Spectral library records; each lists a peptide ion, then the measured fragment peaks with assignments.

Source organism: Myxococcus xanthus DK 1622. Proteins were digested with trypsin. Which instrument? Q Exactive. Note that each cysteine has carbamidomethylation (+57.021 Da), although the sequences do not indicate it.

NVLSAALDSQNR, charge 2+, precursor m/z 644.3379
90.056	17	?
101.072	6	Q immonium
102.055	12	?
110.072	5	?
120.081	10	?
129.102	9	?
136.076	56	?
169.098	11	?
175.119	28	y1
183.077	11	?
183.112	13	LS-H2O internal
186.124	100	a2
200.139	17	?
201.123	12	LS internal
214.118	68	b2
215.139	30	?
227.393	6	?
228.135	6	?
242.138	12	?
243.134	24	?
272.160	5	LSA internal
299.139	30	?
327.134	6	?
327.202	22	b3
504.251	27	y4
517.269	6	?
604.299	11	?
619.277	21	y5
666.342	10	?
717.393	6	?
732.364	23	y6
779.429	19	?
787.425	11	?
803.402	31	y7
846.426	14	?
874.438	21	y8
961.471	58	y9
1044.528	27	?
1060.558	15	?
1074.554	49	y10
Certainty: 0.99